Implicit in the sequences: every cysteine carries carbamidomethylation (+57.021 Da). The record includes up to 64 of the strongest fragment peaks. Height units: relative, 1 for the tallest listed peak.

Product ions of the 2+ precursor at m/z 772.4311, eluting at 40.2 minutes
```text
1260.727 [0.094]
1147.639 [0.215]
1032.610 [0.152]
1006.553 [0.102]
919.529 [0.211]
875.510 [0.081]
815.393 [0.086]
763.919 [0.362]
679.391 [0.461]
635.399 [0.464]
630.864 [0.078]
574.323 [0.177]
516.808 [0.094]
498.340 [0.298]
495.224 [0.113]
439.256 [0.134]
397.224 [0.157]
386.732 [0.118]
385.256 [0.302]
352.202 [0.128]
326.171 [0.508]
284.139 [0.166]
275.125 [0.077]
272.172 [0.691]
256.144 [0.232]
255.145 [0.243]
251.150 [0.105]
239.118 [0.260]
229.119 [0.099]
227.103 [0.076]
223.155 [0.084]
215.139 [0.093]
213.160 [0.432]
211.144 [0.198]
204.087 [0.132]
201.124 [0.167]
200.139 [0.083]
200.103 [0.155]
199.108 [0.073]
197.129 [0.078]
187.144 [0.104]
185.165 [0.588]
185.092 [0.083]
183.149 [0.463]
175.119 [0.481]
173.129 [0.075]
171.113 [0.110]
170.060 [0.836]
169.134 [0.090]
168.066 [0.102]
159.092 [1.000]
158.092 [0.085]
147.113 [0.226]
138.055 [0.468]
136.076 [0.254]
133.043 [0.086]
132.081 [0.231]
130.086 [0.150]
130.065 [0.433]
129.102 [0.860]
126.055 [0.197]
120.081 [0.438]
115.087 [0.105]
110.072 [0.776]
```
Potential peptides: {"WPIDLFHHLLPR": "high"}
PTMs: none
Formula: C76H110N20O15
Calculated mass: 1542.8460 Da
Matched intensity: 57%
Cleavages seen: 11 of 11
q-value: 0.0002
What each peak is: 110.072 Imm-H, 120.081 Imm-F, 158.092 y1-NH3, 159.092 Imm-W, 175.119 y1, 183.149 int(PI-CO), 201.124 int(ID-CO), 211.144 int(PI), 223.155 int(HL-CO), 229.119 int(ID), 251.150 int(HL), 255.145 y2-NH3, 256.144 a2, 272.172 y2, 275.125 int(HH), 284.139 b2, 326.171 int(PID), 385.256 y3, 386.732 y6(2+), 397.224 b3, 439.256 int(PIDL), 498.340 y4, 516.808 y8(2+), 574.323 y9(2+), 630.864 y10(2+), 635.399 y5, 679.391 y11(2+), 763.919 precursor-NH3(2+), 919.529 y7, 1032.610 y8, 1147.639 y9, 1260.727 y10

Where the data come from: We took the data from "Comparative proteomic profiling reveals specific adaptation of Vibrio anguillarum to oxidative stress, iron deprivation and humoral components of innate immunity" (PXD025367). Sample conditions: organism: Vibrio anguillarum. Peptides were produced with trypsin as the protease. Data were collected with HCD fragmentation on Q Exactive.